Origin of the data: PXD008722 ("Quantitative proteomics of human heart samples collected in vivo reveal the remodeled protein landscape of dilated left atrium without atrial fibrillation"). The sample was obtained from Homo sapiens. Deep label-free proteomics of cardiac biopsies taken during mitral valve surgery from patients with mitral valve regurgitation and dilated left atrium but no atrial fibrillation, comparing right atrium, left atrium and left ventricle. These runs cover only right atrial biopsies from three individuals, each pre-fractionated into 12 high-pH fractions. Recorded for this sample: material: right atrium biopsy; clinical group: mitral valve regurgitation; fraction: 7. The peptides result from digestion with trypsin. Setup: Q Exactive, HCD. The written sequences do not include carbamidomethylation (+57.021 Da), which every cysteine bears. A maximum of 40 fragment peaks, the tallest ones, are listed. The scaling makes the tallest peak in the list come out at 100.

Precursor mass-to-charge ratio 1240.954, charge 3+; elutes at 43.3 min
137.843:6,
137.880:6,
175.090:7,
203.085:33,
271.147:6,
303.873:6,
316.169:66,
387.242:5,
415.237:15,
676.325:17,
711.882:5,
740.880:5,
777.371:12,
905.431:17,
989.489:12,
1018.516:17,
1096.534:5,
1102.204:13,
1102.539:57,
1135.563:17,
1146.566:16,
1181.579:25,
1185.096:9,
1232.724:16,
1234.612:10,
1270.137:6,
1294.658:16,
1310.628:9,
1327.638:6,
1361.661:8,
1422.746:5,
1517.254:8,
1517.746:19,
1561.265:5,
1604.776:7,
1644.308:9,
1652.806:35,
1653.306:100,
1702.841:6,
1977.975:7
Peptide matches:
1. AMIVPSSPSKTPEEVSTPAEEEKLYLQTPTSSER via the M+2 peak 90%
Calculated monoisotopic mass: 3717.8295 Da
Source protein: Ankyrin-2 (ANK2, Q01484)
Protein's organism: Homo sapiens
Neutral mass: 3719.840 Da (M+2 peak)
Order not fixed by the main ion series: A1-M2, P5-S7, P8-T11, P12-T17, P18-E22, P29-R34
Ions assigned:
137.843:6 <none>,
137.880:6 <none>,
175.090:7 <a_2>,
203.085:33 <b_2>,
271.147:6 <none>,
303.873:6 <none>,
316.169:66 <b_3>,
387.242:5 <a_4>,
415.237:15 <b_4>,
676.325:17 <y_6>,
711.882:5 <y_12++>,
740.880:5 <none>,
777.371:12 <y_7>,
905.431:17 <y_8>,
989.489:12 <y_17++>,
1018.516:17 <y_9>,
1096.534:5 <none>,
1102.204:13 <none>,
1102.539:57 <none>,
1135.563:17 <none>,
1146.566:16 <none>,
1181.579:25 <y_10>,
1185.096:9 <none>,
1232.724:16 <none>,
1234.612:10 <precursor-NH3+++>,
1270.137:6 <none>,
1294.658:16 <y_11>,
1310.628:9 <y_23++>,
1327.638:6 <none>,
1361.661:8 <none>,
1422.746:5 <y_12>,
1517.254:8 <y_27++>,
1517.746:19 <y_27++ 13C>,
1561.265:5 <none>,
1604.776:7 <none>,
1644.308:9 <none>,
1652.806:35 <y_30++>,
1653.306:100 <y_30++ 13C>,
1702.841:6 <none>,
1977.975:7 <y_17>